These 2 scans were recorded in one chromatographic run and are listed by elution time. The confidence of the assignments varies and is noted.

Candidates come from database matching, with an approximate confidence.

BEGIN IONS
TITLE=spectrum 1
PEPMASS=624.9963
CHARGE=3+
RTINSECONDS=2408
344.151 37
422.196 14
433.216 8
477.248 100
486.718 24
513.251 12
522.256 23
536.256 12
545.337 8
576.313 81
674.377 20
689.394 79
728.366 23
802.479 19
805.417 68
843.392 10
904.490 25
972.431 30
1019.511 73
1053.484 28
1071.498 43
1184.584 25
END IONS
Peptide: LSFKDIDEVILVGGSTR and an aluminium ion in place of three protons (+23.958 Da), position not fixed by the fragments, probability 0.40
Identified fragments:
422.196  b7++
477.248  y5
486.718  b8++
536.256  b9++
576.313  y6
689.394  y7
728.366  b6
802.479  y8
843.392  b7
972.431  b8
1053.484  b9-H2O
1071.498  b9
1184.584  b10

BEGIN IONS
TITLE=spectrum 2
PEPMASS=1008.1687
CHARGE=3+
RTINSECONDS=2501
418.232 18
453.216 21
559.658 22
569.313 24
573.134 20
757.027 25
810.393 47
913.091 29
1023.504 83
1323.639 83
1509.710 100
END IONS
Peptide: QVDQPGM(ox)IGTVGSILGESNVNVNFMSVGR at M+1, probability 0.55
Identified fragments:
453.216  b4-H2O
810.393  y7
1023.504  y9
1323.639  y12
1509.710  y14

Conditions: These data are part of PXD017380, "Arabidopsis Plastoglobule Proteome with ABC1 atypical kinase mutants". The sample was prepared from Arabidopsis thaliana. The sample: strain: Col-0; time: 2.5 weeks growth; medium: soil, 16 hour photoperiod. The proteins were cleaved with trypsin. Measured on Q Exactive.